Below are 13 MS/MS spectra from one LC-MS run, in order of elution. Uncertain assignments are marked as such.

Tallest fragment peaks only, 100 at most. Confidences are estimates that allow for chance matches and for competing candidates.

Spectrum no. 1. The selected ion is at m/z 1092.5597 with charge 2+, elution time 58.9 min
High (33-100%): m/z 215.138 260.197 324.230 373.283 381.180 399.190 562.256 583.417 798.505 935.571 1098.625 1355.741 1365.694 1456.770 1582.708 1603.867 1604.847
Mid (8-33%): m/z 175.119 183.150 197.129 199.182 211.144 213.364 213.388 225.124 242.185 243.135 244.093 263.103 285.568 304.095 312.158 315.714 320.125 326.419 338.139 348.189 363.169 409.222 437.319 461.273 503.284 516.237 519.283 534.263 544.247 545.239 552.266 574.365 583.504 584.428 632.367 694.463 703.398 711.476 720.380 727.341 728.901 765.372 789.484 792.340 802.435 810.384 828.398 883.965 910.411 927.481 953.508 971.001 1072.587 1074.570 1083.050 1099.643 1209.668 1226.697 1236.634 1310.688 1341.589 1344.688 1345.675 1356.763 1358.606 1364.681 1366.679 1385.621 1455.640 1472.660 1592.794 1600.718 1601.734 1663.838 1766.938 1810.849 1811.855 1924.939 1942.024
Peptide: EISSYFTEQYHSQPLLIK picked at isotope +1
P(correct): 0.99
Elemental formula: C101H151N23O31 | Calculated monoisotopic mass: 2182.0946 Da
Peak annotations: 183.150 = int. PL-CO, 211.144 = int. PL, 215.138 = a2+, 225.124 = b2-H2O+, 243.135 = b2+, 260.197 = y2+, 312.158 = b3-H2O+, 320.125 = int. SSY-H2O, 324.230 = int. PLL, 338.139 = int. SSY, 373.283 = y3+, 399.190 = b4-H2O+, 562.256 = b5-H2O+, 583.417 = y5+, 694.463 = y6-NH3+, 711.476 = y6+, 720.380 = y12-NH3++, 727.341 = b6+, 728.901 = y12++, 792.340 = b13-NH3++, 798.505 = y7+, 802.435 = y13++, 810.384 = b7-H2O+, 828.398 = b7+, 883.965 = y14++, 927.481 = y15++, 935.571 = y8+, 971.001 = y16++, 1083.050 = precursor-H2O++, 1098.625 = y9+, 1209.668 = y10-NH3+, 1226.697 = y10+, 1355.741 = y11+, 1385.621 = b11+, 1455.640 = b12-NH3+, 1456.770 = y12+, 1472.660 = b12+, 1582.708 = b13-H2O+, 1600.718 = b13+, 1601.734 = b13+ M+1, 1603.867 = y13+, 1766.938 = y14+, 1810.849 = b15+, 1811.855 = b15+ M+1

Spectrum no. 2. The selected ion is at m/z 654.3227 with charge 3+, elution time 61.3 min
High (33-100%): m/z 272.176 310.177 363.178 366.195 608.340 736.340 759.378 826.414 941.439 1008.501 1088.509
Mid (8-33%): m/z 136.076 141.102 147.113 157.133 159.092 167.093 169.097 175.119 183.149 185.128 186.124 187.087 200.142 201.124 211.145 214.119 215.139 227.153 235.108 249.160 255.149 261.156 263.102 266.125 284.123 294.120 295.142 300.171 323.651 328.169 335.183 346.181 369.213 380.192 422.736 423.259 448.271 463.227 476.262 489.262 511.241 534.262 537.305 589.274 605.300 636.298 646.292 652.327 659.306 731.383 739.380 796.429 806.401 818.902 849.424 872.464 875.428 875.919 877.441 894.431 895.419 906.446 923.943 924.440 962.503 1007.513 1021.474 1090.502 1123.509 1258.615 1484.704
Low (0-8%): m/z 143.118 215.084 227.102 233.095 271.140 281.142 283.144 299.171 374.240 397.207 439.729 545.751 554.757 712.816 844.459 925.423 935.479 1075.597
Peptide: LPAGHPEGIFDSMANIYK picked at isotope +1
P(correct): 0.99
Elemental formula: C89H134N22O26S | Calculated monoisotopic mass: 1958.9560 Da
Peak annotations: 136.076 = Imm-Y, 147.113 = y1+, 183.149 = a2+, 211.145 = b2+, 266.125 = int. AGH, 284.123 = int. PEG, 299.171 = int. ANI, 310.177 = y2+, 363.178 = int. PAGH, 380.192 = b8++, 397.207 = int. PEGI, 423.259 = y3+, 476.262 = b5+, 537.305 = y4+, 589.274 = int. PAGHPE, 608.340 = y5+, 659.306 = int. PEGIFD, 731.383 = a8+, 739.380 = y6+, 759.378 = b8+, 826.414 = y7+, 872.464 = b9+, 923.943 = y17++, 924.440 = y17++ M+1, 941.439 = y8+, 1088.509 = y9+, 1258.615 = y11+, 1484.704 = y13+

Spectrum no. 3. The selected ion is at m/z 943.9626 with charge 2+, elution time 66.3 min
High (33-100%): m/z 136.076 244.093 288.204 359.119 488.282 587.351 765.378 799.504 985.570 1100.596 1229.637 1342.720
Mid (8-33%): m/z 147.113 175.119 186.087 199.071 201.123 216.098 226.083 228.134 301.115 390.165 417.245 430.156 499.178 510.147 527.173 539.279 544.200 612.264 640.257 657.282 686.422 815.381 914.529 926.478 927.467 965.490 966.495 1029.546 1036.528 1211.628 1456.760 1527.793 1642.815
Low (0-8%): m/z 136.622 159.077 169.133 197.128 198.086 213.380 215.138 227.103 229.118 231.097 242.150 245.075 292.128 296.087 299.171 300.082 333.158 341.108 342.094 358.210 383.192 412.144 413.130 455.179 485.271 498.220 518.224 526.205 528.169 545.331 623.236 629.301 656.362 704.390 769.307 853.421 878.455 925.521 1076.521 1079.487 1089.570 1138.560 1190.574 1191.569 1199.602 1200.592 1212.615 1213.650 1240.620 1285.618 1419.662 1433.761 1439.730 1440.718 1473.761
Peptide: NEDANLEDADLVVAEIR picked at isotope +1
P(correct): 0.99
Elemental formula: C78H128N22O32 | Calculated monoisotopic mass: 1884.9065 Da
Peak annotations: 175.119 = y1+, 186.087 = int. AN, 201.123 = int. DL-CO, 216.098 = a2+, 226.083 = b2-H2O+, 228.134 = int. NL, 229.118 = int. DL, 244.093 = b2+, 245.075 = int. ED, 288.204 = y2+, 299.171 = int. ANL, 301.115 = int. DAN, 341.108 = b3-H2O+, 342.094 = b3-NH3+, 359.119 = b3+, 412.144 = b4-H2O+, 413.130 = b4-NH3+, 417.245 = y3+, 430.156 = b4+, 488.282 = y4+, 527.173 = b5-NH3+, 544.200 = b5+, 587.351 = y5+, 640.257 = b6-NH3+, 657.282 = b6+, 686.422 = y6+, 769.307 = b7-NH3+, 799.504 = y7+, 914.529 = y8+, 985.570 = y9+, 1100.596 = y10+, 1211.628 = y11-H2O+, 1212.615 = y11-NH3+, 1229.637 = y11+, 1342.720 = y12+, 1439.730 = y13-NH3+, 1456.760 = y13+, 1527.793 = y14+, 1642.815 = y15+

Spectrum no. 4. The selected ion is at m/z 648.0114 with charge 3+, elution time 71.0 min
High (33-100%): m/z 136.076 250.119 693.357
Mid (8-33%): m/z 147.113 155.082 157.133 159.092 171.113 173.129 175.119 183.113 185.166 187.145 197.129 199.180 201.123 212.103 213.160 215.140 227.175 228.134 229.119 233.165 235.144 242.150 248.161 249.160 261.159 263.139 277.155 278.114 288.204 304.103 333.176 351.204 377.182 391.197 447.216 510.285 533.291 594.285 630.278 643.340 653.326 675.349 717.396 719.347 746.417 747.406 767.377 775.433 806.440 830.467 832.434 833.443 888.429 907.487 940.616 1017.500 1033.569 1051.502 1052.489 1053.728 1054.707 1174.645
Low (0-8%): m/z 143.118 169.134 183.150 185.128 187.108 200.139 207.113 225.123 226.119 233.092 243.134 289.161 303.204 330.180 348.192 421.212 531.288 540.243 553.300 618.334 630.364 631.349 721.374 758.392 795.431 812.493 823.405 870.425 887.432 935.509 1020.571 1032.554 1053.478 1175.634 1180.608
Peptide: NYVYLNPGLTIVFNGEK picked at isotope +1
P(correct): 0.99
Elemental formula: C91H137N21O26 | Calculated monoisotopic mass: 1940.0044 Da
Peak annotations: 136.076 = Imm-Y, 147.113 = y1+, 250.119 = a2+, 278.114 = b2+, 333.176 = y3+, 377.182 = b3+, 391.197 = int. YLN, 447.216 = y4+, 540.243 = b4+, 594.285 = y5+, 653.326 = b5+, 675.349 = y6-H2O+, 693.357 = y6+, 767.377 = b6+, 806.440 = y7+, 907.487 = y8+, 1017.500 = b9-NH3+, 1020.571 = y9+, 1174.645 = y11+

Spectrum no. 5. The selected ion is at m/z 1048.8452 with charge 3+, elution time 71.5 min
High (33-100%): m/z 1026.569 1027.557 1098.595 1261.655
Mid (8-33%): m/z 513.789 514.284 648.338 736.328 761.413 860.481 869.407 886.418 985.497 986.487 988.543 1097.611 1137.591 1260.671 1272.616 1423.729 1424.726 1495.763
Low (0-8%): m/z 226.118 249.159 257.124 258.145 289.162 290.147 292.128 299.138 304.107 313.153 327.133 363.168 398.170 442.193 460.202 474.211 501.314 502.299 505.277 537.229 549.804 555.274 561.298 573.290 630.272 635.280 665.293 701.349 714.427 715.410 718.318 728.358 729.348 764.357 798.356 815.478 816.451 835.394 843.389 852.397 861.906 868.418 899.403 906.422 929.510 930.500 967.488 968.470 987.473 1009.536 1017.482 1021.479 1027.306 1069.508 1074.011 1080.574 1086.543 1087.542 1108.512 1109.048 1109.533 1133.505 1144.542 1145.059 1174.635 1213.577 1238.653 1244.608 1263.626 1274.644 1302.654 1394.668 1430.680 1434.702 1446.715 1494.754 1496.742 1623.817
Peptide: SAVSDLQNAVTGSYQQAYYAPN[Deamidated]TGGVLVNR
P(correct): 0.60
Next best: SAVSDLQNAVTGSYQQAYYAPNTGGVLVN[Deamidated]R (prob. 0.30)
Too few site-determining ions to place the modification firmly.
Peak annotations for the leading candidate: 257.124 = int. QQ, 258.145 = b3+, 289.162 = y2+, 292.128 = int. YQ, 299.138 = int. YY-CO, 327.133 = int. YY, 363.168 = int. QAY, 398.170 = int. AYY, 442.193 = b5-H2O+, 460.202 = b5+, 501.314 = y4+, 505.277 = y10-H2O++, 514.284 = y10++, 549.804 = y11++, 555.274 = b6-H2O+, 573.290 = b6+, 701.349 = b7+, 714.427 = y7+, 798.356 = b8-NH3+, 815.478 = y8+, 868.418 = b9-H2O+, 869.407 = b9-NH3+, 886.418 = b9+, 930.500 = y9+, 967.488 = b10-H2O+, 968.470 = b10-NH3+, 985.497 = b10+, 1009.536 = y10-H2O+, 1021.479 = y19-NH3++, 1027.557 = y10+, 1069.508 = b11-NH3+, 1080.574 = y11-H2O+, 1086.543 = b11+, 1087.542 = b11+ M+1, 1098.595 = y11+, 1213.577 = b13-NH3+, 1261.655 = y12+, 1424.726 = y13+, 1495.763 = y14+, 1623.817 = y15+

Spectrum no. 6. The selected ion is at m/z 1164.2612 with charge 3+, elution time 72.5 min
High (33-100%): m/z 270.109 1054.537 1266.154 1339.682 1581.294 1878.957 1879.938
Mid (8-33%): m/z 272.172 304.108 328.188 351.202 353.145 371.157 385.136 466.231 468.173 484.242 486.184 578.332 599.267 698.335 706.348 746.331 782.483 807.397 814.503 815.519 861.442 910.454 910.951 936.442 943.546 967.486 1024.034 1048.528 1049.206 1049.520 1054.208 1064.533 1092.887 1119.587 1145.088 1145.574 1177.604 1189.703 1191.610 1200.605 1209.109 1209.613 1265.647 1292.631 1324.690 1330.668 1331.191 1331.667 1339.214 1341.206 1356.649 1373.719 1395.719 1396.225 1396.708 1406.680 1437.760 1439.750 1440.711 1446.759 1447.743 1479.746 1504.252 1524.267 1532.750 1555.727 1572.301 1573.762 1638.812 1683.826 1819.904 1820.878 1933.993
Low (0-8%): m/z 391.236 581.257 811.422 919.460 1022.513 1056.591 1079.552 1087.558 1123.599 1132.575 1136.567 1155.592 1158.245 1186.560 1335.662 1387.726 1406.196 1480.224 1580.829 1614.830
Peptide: IVDPGDTIFLEN[Deamidated]QLIHKDDFIKENDNIFGK picked at isotope +2
P(correct): 0.80
Next best: IVDPGDTIFLENQ[Deamidated]LIHKDDFIKENDNIFGK picked at isotope +2 (prob. 0.05)
Peak annotations for the leading candidate: 270.109 = int. DPG, 328.188 = b3+, 351.202 = y3+, 371.157 = int. PGDT, 385.136 = int. DPGD, 484.242 = int. PGDTI, 578.332 = y5+, 698.335 = b7+, 807.397 = y7+, 811.422 = b8+, 910.454 = y15++, 910.951 = y15++ M+1, 936.442 = y8+, 1054.537 = y27+++, 1064.533 = y9+, 1087.558 = y18++, 1136.567 = y19-NH3++, 1145.088 = y19++, 1177.604 = y10+, 1200.605 = b11+, 1209.613 = y20++, 1266.154 = y21++, 1324.690 = y11+, 1330.668 = y22-H2O++, 1339.682 = y22++, 1387.726 = y23-NH3++, 1396.225 = y23++, 1437.760 = y24-H2O++, 1446.759 = y24++, 1504.252 = y25++, 1524.267 = y26-NH3++, 1532.750 = y26++, 1572.301 = y27-H2O++, 1581.294 = y27++, 1638.812 = y28++, 1819.904 = y15+

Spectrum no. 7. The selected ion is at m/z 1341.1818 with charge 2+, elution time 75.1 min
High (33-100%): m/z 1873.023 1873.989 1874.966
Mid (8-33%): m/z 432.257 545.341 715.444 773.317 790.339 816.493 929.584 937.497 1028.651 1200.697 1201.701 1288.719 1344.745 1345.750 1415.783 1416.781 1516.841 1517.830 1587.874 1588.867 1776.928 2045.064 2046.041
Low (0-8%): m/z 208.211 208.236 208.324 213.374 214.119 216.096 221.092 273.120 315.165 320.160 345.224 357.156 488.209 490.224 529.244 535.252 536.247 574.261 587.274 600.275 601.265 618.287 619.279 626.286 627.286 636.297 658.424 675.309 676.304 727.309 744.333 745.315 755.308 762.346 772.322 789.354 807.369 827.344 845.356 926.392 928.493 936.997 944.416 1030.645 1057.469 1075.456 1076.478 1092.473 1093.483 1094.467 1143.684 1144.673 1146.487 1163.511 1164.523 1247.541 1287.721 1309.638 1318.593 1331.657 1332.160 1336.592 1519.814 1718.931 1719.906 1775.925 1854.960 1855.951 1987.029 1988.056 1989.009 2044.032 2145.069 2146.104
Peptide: GYVNTTGNPGMATAGSGDVLTGIISGLR picked at isotope +2
P(correct): 0.99
Elemental formula: C113H187N33O40S | Calculated monoisotopic mass: 2678.3334 Da
Peak annotations: 216.096 = int. AGS, 221.092 = b2+, 273.120 = int. TGN, 315.165 = int. VNT, 320.160 = b3+, 345.224 = y3+, 357.156 = int. PGMA, 432.257 = y4+, 529.244 = int. PGMATA, 535.252 = b5+, 545.341 = y5+, 618.287 = b6-H2O+, 619.279 = b6-NH3+, 636.297 = b6+, 658.424 = y6+, 675.309 = b7-H2O+, 676.304 = b7-NH3+, 715.444 = y7+, 789.354 = b8-H2O+, 790.339 = b8-NH3+, 807.369 = b8+, 816.493 = y8+, 928.493 = y20-NH3++, 929.584 = y9+, 936.997 = y20++, 937.497 = y20++ M+1, 944.416 = b10-NH3+, 1028.651 = y10+, 1075.456 = b11-NH3+, 1092.473 = b11+, 1093.483 = b11+ M+1, 1143.684 = y11+, 1146.487 = b12-NH3+, 1163.511 = b12+, 1164.523 = b12+ M+1, 1200.697 = y12+, 1201.701 = y12+ M+1, 1247.541 = b13-NH3+, 1287.721 = y13+, 1288.719 = y13+ M+1, 1318.593 = b14-NH3+, 1331.657 = precursor-NH3++, 1332.160 = precursor-NH3++ M+1, 1344.745 = y14+, 1345.750 = y14+ M+1, 1415.783 = y15+, 1416.781 = y15+ M+1, 1516.841 = y16+, 1587.874 = y17+, 1588.867 = y17+ M+1, 1718.931 = y18+, 1775.925 = y19+, 1776.928 = y19+ M+1, 1854.960 = y20-H2O+, 1855.951 = y20-NH3+, 1987.029 = y21+, 2044.032 = y22+, 2145.069 = y23+

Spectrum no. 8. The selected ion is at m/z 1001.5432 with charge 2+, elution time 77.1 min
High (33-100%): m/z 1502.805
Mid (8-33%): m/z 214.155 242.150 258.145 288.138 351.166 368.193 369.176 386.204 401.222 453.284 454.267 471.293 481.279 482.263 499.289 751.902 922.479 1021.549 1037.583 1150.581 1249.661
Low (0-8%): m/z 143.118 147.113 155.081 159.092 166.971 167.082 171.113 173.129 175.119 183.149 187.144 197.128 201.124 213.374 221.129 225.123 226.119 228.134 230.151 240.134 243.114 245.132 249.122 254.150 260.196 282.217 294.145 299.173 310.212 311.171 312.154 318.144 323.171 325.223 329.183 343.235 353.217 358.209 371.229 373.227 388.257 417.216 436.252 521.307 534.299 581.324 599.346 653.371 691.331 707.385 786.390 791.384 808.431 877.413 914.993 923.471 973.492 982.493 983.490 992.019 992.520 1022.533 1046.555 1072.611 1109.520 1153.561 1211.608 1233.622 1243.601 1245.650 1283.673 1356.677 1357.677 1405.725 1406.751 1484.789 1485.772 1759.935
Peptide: QLSGIPGVVEVNTWGGFLK picked at isotope +1
P(correct): 0.99
Elemental formula: C93H145N23O26 | Calculated monoisotopic mass: 2000.0731 Da
Peak annotations: 143.118 = int. GI-CO, 147.113 = y1+, 155.081 = int. PG, 159.092 = Imm-W, 171.113 = int. GI, 173.129 = int. LS-CO, 201.124 = int. LS, 214.155 = a2+, 225.123 = b2-NH3+, 240.134 = int. LSG-H2O, 242.150 = b2+, 254.150 = int. PGV, 258.145 = int. LSG, 260.196 = y2+, 311.171 = b3-H2O+, 312.154 = b3-NH3+, 329.183 = b3+, 353.217 = int. PGVV, 358.209 = a4+, 368.193 = b4-H2O+, 369.176 = b4-NH3+, 371.229 = int. LSGI, 386.204 = b4+, 471.293 = a5+, 481.279 = b5-H2O+, 482.263 = b5-NH3+, 499.289 = b5+, 521.307 = y5+, 653.371 = b7+, 707.385 = y6+, 751.902 = y14++, 808.431 = y7+, 922.479 = y8+, 992.520 = precursor-NH3++, 1021.549 = y9+, 1150.581 = y10+, 1249.661 = y11+, 1484.789 = y14-H2O+, 1485.772 = y14-NH3+, 1502.805 = y14+, 1759.935 = y17+

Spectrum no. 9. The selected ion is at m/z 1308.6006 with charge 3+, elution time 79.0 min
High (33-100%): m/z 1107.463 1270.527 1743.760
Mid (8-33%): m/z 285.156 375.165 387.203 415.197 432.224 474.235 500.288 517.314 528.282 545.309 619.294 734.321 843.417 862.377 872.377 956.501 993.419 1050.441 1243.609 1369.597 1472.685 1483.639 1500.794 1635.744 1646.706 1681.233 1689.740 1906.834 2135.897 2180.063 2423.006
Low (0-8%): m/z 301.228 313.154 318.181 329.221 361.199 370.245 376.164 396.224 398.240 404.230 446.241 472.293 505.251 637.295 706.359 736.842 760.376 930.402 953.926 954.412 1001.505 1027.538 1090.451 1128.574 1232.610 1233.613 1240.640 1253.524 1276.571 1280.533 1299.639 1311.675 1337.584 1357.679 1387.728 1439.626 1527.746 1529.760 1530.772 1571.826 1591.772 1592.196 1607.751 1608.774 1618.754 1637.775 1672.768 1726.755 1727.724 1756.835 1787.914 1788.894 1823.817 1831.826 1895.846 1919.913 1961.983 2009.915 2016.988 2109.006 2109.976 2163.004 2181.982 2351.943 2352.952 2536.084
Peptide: FIGNLPVAQFYHIATDNDYPYNVYGGMQDNGSWR picked at isotope +1
P(correct): 0.99
Elemental formula: C179H248N46O53S | Calculated monoisotopic mass: 3921.7846 Da
Peak annotations: 285.156 = int. IGN, 318.181 = b3+, 361.199 = y2+, 375.165 = int. PYN, 396.224 = int. PVAQ, 398.240 = int. IGNL, 404.230 = a4+, 415.197 = b4-NH3+, 432.224 = b4+, 446.241 = int. VAQF, 474.235 = int. PYNV, 505.251 = y4+, 517.314 = a5+, 528.282 = b5-NH3+, 545.309 = b5+, 619.294 = y5+, 637.295 = int. PYNVY, 706.359 = int. PVAQFY, 734.321 = y6+, 862.377 = y7+, 872.377 = y15++, 993.419 = y8+, 1050.441 = y9+, 1107.463 = y10+, 1270.527 = y11+, 1369.597 = y12+, 1387.728 = b12+, 1483.639 = y13+, 1500.794 = b13+, 1571.826 = b14+, 1646.706 = y14+, 1681.233 = y29-NH3++, 1689.740 = y29++, 1743.760 = y15+, 1787.914 = b16+, 1831.826 = y32++, 1906.834 = y16+, 2016.988 = b18+, 2135.897 = y18+, 2163.004 = b19-NH3+, 2180.063 = b19+, 2351.943 = y20+, 2352.952 = y20+ M+1, 2423.006 = y21+, 2536.084 = y22+

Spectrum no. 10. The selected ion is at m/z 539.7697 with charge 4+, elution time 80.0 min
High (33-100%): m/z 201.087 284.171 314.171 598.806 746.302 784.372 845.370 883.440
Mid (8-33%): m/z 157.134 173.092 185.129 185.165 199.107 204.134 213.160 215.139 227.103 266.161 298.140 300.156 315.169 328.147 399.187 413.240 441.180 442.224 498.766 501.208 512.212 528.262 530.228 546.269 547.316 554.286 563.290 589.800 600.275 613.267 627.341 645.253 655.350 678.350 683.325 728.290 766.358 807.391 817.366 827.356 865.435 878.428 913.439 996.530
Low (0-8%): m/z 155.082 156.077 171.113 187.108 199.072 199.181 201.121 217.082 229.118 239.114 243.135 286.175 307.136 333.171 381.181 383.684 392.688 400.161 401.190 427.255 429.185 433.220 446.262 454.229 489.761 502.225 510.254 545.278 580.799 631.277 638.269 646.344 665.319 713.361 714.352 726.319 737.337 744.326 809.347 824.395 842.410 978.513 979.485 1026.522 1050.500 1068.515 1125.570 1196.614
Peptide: TPEAMTDVIAEIVTHFDHK picked at isotope +2
P(correct): 0.98
Elemental formula: C95H148N24O31S | Calculated monoisotopic mass: 2153.0463 Da
Peak annotations: 157.134 = int. IA-CO, 171.113 = a2+, 173.092 = int. EA-CO, 185.129 = int. IA, 185.165 = int. VI-CO, 199.072 = int. TD-H2O, 199.107 = b2+, 201.087 = int. EA, 213.160 = int. VI, 215.139 = int. EI-CO, 217.082 = int. TD, 227.103 = int. PE, 239.114 = int. TH, 243.135 = int. EI, 266.161 = y2-H2O+, 284.171 = y2+, 298.140 = int. PEA, 300.156 = a3+, 314.171 = int. IAE, 328.147 = b3+, 381.181 = b4-H2O+, 383.684 = y6-H2O++, 392.688 = y6++, 399.187 = b4+, 400.161 = int. HFD, 413.240 = int. VIAE, 427.255 = int. IAEI, 433.220 = y7-H2O++, 442.224 = y7++, 489.761 = y8-H2O++, 498.766 = y8++, 501.208 = int. THFD, 512.212 = b5-H2O+, 528.262 = y4-H2O+, 530.228 = b5+, 546.269 = y4+, 554.286 = y9-H2O++, 563.290 = y9++, 589.800 = y10-H2O++, 598.806 = y10++, 613.267 = b6-H2O+, 631.277 = b6+, 645.253 = int. PEAMTD, 646.344 = y11-H2O++, 655.350 = y11++, 665.319 = y5-H2O+, 683.325 = y5+, 728.290 = b7-H2O+, 746.302 = b7+, 766.358 = y6-H2O+, 784.372 = y6+, 827.356 = b8-H2O+, 845.370 = b8+, 865.435 = y7-H2O+, 878.428 = b16++, 883.440 = y7+, 978.513 = y8-H2O+, 996.530 = y8+, 1125.570 = y9+, 1196.614 = y10+

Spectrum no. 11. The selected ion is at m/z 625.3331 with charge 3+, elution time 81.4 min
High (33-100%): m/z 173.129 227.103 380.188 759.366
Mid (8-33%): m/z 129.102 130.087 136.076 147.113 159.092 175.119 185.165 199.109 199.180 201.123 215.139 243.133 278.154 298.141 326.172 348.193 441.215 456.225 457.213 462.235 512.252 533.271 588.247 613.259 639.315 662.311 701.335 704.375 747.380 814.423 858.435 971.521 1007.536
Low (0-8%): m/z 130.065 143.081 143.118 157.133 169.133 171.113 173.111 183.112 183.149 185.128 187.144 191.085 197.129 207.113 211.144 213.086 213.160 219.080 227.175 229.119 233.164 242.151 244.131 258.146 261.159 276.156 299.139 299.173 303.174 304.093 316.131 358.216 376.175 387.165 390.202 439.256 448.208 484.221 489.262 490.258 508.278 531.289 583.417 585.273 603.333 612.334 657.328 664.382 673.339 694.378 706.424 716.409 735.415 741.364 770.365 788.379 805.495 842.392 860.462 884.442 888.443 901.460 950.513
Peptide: SLPEVMMILVPEAWEK picked at isotope +2
P(correct): 0.99
Elemental formula: C86H138N18O24S2 | Calculated monoisotopic mass: 1870.9573 Da
Peak annotations: 129.102 = y1-H2O+, 130.087 = y1-NH3+, 147.113 = y1+, 159.092 = Imm-W, 173.129 = a2+, 183.112 = b2-H2O+, 201.123 = b2+, 258.146 = y2-H2O+, 276.156 = y2+, 298.141 = int. PEA, 326.172 = int. PEV, 358.216 = int. MIL, 376.175 = int. MMI, 380.188 = y6++, 387.165 = int. EAW, 439.256 = int. LPEV, 457.213 = int. PEVM, 462.235 = y3+, 484.221 = int. PEAW, 508.278 = b5-H2O+, 533.271 = y4+, 613.259 = int. PEAWE, 639.315 = b6-H2O+, 657.328 = b6+, 662.311 = y5+, 701.335 = int. PEVMMI, 741.364 = y6-H2O+, 759.366 = y6+, 770.365 = b7-H2O+, 858.435 = y7+, 901.460 = b8+, 971.521 = y8+

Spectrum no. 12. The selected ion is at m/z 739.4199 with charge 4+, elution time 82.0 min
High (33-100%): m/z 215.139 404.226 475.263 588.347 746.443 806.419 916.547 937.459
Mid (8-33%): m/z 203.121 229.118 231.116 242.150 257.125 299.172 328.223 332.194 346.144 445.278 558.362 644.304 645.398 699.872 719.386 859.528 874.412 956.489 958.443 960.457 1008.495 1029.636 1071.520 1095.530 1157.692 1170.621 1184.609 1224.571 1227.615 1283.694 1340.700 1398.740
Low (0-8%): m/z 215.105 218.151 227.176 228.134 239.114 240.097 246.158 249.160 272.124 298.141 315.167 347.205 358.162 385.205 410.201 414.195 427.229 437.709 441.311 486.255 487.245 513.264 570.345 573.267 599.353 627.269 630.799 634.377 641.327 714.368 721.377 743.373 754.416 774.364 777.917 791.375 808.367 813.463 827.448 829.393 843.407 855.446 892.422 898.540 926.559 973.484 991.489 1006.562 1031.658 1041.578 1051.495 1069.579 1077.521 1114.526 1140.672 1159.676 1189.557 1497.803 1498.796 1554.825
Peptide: TLILEDKIDEIDVGLQQLGLTSLINAK picked at isotope +2
P(correct): 0.98
Elemental formula: C131H226N32O44 | Calculated monoisotopic mass: 2951.6431 Da
Peak annotations: 215.139 = b2+, 218.151 = y2+, 227.176 = int. LI, 228.134 = int. IN, 229.118 = int. ID, 242.150 = int. LQ, 257.125 = int. QQ, 272.124 = int. DVG, 299.172 = int. GLQ, 315.167 = y3-NH3+, 328.223 = b3+, 332.194 = y3+, 358.162 = int. LED, 427.229 = int. GLQQ, 441.311 = b4+, 445.278 = y4+, 486.255 = int. LEDK, 558.362 = y5+, 570.345 = b5+, 634.377 = y12-H2O++, 645.398 = y6+, 699.872 = b12++, 746.443 = y7+, 777.917 = b14++, 813.463 = b7+, 859.528 = y8+, 898.540 = y9-H2O+, 916.547 = y9+, 926.559 = b8+, 1029.636 = y10+, 1041.578 = b9+, 1140.672 = y11-NH3+, 1157.692 = y11+, 1170.621 = b10+, 1283.694 = b11+, 1398.740 = b12+, 1497.803 = b13+, 1498.796 = b13+ M+1, 1554.825 = b14+

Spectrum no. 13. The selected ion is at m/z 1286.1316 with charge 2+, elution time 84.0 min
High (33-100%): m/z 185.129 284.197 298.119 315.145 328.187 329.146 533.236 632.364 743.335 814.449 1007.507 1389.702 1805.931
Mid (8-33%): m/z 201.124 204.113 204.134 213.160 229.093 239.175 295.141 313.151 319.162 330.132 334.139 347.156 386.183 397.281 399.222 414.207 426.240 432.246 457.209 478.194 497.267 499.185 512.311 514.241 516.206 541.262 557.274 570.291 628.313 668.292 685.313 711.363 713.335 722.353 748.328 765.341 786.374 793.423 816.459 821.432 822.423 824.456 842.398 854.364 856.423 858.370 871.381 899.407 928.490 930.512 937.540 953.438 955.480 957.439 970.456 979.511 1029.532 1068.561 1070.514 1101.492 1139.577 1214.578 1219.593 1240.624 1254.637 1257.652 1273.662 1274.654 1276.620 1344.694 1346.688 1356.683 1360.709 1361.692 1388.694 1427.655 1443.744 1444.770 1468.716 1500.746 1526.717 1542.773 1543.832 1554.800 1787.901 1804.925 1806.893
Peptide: AIVIDPSQLMADVDLENNVWQAE picked at isotope +1
P(correct): 0.90
Elemental formula: C112H176N28O39S | Calculated monoisotopic mass: 2569.2370 Da
Peak annotations: 185.129 = b2+, 284.197 = b3+, 295.141 = int. PSQ-H2O, 313.151 = int. PSQ, 328.187 = int. VID, 329.146 = y3-H2O+, 330.132 = y3-NH3+, 347.156 = y3+, 386.183 = int. WQA, 397.281 = b4+, 512.311 = b5+, 514.241 = int. NNVW, 516.206 = y4-NH3+, 533.236 = y4+, 557.274 = int. PSQLM, 628.313 = int. PSQLMA, 824.456 = b8+, 937.540 = b9+, 1068.561 = b10+, 1254.637 = b12+, 1276.620 = precursor-H2O++, 1468.716 = b14+, 1806.893 = b17-H2O+

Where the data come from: Sample: Maribacter sp. MAR_2009_72. Conditions of this sample: strain: MAR_2009_72 (DSM 29384); material: cells; medium: HaHa_100V with 0.3 g/L casamino acids; treatment: galactose; dose: 2 g/L; time: harvest at OD600 0.25. Enzymatic digestion was performed using trypsin. Fragmentation: HCD; instrument: Q Exactive HF.